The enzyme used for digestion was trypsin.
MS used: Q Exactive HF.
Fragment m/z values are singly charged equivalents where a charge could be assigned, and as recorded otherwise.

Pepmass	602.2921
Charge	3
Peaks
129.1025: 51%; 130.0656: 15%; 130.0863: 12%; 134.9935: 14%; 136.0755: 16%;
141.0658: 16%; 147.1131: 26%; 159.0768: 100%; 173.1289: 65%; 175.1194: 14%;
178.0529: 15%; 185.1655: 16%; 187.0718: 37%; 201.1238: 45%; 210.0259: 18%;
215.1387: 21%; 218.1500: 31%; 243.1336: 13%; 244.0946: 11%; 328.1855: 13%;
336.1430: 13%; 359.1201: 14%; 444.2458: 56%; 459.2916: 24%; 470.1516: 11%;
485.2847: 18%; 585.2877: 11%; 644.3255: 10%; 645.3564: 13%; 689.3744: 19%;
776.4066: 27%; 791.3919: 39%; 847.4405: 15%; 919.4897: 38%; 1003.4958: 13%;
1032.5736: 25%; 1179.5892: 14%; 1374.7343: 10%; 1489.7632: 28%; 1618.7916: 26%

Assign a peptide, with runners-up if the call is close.
DAEDNEVIKFAEPEAK, probability 99%

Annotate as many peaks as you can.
{"y(1)-H2O": 129.10, "y(1)-NH3": 130.09, "y(1)": 147.11, "a(2)": 159.08, "b(2)": 187.07, "y(2)-NH3": 201.12, "y(2)": 218.15, "internal NE": 244.09, "internal EDN": 359.12, "y(4)": 444.25, "y(6)": 644.33, "y(7)": 791.39, "y(8)": 919.49, "y(9)": 1032.57, "y(12)": 1374.73, "y(13)": 1489.76, "y(14)": 1618.79}

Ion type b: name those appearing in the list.
b2.

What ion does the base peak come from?
The peak at m/z 159.0768 is a(2): the first 2 residues (DA), charge 1+, minus CO.

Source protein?
Eukaryotic peptide chain release factor subunit 1 (SUP45, P12385, Saccharomyces cerevisiae), residues 332 to 347.

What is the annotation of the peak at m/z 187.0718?
Peak m/z 187.0718 -> b(2): the first 2 residues (DA), charge 1+.